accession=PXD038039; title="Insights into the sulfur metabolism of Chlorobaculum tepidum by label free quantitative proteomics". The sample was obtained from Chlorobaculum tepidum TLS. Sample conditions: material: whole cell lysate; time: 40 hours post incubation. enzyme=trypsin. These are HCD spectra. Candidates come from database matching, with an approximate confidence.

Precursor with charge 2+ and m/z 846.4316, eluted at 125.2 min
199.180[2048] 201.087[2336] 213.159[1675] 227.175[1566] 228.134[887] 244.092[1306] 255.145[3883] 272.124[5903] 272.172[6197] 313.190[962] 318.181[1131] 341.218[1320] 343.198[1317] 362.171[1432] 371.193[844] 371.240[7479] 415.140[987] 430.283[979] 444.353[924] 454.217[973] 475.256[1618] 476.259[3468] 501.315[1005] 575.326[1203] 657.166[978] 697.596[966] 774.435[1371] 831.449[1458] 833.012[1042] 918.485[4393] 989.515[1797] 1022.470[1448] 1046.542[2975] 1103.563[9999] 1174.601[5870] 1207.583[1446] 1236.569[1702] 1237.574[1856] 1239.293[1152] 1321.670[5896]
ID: AEAVFAGGASGAAMAAALR (confidence 0.99)
Modified residues: none
Chemical formula: C72H118N22O23S
Precursor error: +1.5 ppm
Intensity explained: 49%
Backbone bonds with an ion: 12 of 18
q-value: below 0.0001
Protein: Cysteine synthase/cystathionine beta-synthase family protein (CT1921, Q8KB68)
Location: 265-283
Protein's organism: Chlorobaculum tepidum
Observed mass: 1690.849 Da
Order not fixed by the main ion series: A1-E2, A12-M14, A16-R19
Identified fragments:
199.180[2048](unknown) 201.087[2336](b2) 213.159[1675](unknown) 227.175[1566](unknown) 228.134[887](unknown) 244.092[1306](unknown) 255.145[3883](unknown) 272.124[5903](b3) 272.172[6197](unknown) 313.190[962](unknown) 318.181[1131](int AVF) 341.218[1320](unknown) 343.198[1317](a4) 362.171[1432](unknown) 371.193[844](b4) 371.240[7479](unknown) 415.140[987](unknown) 430.283[979](y4) 444.353[924](unknown) 454.217[973](unknown) 475.256[1618](unknown) 476.259[3468](unknown) 501.315[1005](y5) 575.326[1203](unknown) 657.166[978](unknown) 697.596[966](unknown) 774.435[1371](y8) 831.449[1458](y9) 833.012[1042](unknown) 918.485[4393](y10) 989.515[1797](y11) 1022.470[1448](unknown) 1046.542[2975](y12) 1103.563[9999](y13) 1174.601[5870](y14) 1207.583[1446](unknown) 1236.569[1702](unknown) 1237.574[1856](unknown) 1239.293[1152](unknown) 1321.670[5896](y15)